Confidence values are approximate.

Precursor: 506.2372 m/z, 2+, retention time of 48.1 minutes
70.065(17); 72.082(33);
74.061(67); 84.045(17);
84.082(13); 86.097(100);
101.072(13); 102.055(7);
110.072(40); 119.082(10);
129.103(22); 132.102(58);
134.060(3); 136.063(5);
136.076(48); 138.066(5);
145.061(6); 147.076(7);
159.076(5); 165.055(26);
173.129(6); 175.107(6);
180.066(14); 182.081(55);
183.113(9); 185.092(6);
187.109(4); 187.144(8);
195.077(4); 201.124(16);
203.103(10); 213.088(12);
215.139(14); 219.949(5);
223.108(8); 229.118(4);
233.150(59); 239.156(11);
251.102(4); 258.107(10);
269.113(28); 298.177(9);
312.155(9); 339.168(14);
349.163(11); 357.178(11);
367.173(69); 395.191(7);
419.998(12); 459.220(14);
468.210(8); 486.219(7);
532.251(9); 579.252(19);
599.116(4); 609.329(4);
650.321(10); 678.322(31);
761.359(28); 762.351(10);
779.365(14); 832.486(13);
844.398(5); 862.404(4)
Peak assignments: 182.081 y1; 269.113 y2; 229.118 b2; 357.178 b3; 486.219 b4; 251.102 y2-18; 339.168 b3-18; 468.210 b4-18; 102.055 a1; 201.124 a2; 72.082 imm. V; 84.045 imm. E-18; 101.072 imm. Q; 136.076 imm. Y
What it could be:
- EVQEVSASY [99%]
Molecular formula: C43H66N10O18
Theoretical neutral mass: 1010.4557 Da
Precursor error: +4.1 ppm
Cleavages seen: 5 of 8
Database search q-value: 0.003
Source protein: E3 SUMO-protein ligase PIAS1 (PIAS1, O75925)
Location: 421-429
Species: Homo sapiens
Order not fixed by the main ion series: E1-V2, V5-A7

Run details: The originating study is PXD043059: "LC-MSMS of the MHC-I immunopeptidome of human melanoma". organism=Homo sapiens. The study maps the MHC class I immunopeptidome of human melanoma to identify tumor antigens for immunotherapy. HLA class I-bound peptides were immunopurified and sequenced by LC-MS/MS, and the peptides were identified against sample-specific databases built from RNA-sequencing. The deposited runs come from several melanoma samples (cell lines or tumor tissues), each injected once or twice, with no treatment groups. Tissue or cell lysis in CHAPS buffer, MHC I immunoprecipitation with W6/32 antibody beads, acid elution, C18 stage-tip peptide isolation; nanoLC-MS/MS on Orbitrap (Q Exactive HF / HF-X), positive mode, data-dependent acquisition. Sample conditions: extract: MHC class I immunoprecipitated peptides. Was there a digestion step? No, the peptides were measured without protease treatment.